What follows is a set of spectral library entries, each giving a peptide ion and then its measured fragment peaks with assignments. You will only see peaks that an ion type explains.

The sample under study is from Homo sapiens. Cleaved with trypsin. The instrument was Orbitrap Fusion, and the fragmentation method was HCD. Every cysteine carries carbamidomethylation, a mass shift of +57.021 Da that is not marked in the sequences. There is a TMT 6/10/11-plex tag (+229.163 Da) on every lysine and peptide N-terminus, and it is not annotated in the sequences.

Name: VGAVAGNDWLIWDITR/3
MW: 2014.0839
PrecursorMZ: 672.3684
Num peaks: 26
159.09 94 Imm-W
175.12 18 y1
230.17 32 whole tag
259.14 6 y2-NH3
276.17 6 y2
302.11 9 internal DW
329.24 7 b1
358.14 9 internal AGND
389.25 20 y3
415.20 7 internal DWL
457.30 23 b3
504.28 20 y4
528.28 7 internal DWLI
556.37 42 b4
627.40 32 b5
684.43 15 b6
690.36 64 y5
798.47 10 b7
803.44 64 y6
913.49 100 b8
916.53 40 y7
1099.57 16 b9
1102.60 10 y8
1212.65 7 b10
1213.66 8 b10 isotope
1217.63 7 y9
ID confidence: very strong